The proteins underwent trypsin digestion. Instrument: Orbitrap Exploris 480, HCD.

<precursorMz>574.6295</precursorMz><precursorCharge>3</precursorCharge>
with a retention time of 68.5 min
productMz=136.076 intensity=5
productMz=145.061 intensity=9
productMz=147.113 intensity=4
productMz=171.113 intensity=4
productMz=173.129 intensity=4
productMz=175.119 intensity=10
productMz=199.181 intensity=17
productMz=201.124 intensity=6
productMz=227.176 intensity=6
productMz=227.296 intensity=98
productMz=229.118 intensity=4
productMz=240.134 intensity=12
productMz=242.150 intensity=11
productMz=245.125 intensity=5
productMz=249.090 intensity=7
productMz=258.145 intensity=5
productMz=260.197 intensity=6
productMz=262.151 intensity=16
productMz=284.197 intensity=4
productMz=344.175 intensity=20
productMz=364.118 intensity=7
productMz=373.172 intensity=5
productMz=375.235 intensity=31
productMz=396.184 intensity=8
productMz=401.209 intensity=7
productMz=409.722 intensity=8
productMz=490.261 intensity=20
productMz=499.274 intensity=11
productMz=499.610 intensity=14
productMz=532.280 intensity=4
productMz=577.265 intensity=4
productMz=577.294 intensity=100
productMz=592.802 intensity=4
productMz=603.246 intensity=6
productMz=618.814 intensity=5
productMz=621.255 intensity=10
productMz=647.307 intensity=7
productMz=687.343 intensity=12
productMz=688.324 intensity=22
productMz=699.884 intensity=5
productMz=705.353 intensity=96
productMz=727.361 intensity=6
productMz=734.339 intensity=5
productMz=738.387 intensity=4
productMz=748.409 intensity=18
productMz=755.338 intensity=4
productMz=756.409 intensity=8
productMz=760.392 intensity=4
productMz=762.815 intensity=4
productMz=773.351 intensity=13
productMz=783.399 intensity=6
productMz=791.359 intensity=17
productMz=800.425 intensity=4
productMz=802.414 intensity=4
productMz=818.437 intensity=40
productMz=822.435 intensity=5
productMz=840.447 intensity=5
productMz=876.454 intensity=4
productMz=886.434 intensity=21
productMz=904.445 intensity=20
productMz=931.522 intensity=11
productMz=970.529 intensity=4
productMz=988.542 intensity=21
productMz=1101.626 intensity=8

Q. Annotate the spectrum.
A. y1 at 175.119, y2 at 262.151, y3 at 375.235, y4 at 490.261, y5 at 577.294, y6 at 705.353, y7 at 818.437, y7^2 at 409.722, y8 at 931.522, y9 at 988.542, y10 at 1101.626, b2 at 145.061, b3 at 258.145, b4 at 373.172, b6 at 621.255, b7 at 734.339, b8 at 791.359, b9 at 904.445, y2-NH3 at 245.125, y6-H2O at 687.343, y6-NH3 at 688.324, y6-H2O^2 at 344.175, y7-H2O at 800.425, y7-NH3^2 at 401.209, y9-H2O at 970.529, b3-H2O at 240.134, b6-H2O at 603.246, b8-CH4SO at 727.361, b8-H2O at 773.351, b9-CH4SO at 840.447, b9-H2O at 886.434, a9 at 876.454, internal LG at 171.113, internal SL-CO at 173.129, internal LL-CO at 199.181, internal SL at 201.124, internal LL at 227.176, internal LD at 229.118, internal LQ at 242.150, internal TM(+15.99) at 249.090, internal LGL at 284.197, internal DTM(+15.99) at 364.118

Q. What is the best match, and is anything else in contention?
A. GSLDTM(+15.99)LGLLQSDLSR
How sure: 0.99

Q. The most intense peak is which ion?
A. Ion y5 is the peak at m/z 577.294: the last 5 residues (SDLSR), charge 1+.

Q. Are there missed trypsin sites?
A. Zero.

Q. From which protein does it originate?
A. Transforming growth factor beta-1-induced transcript 1 protein (TGFB1I1, O43294), residues 202 to 217.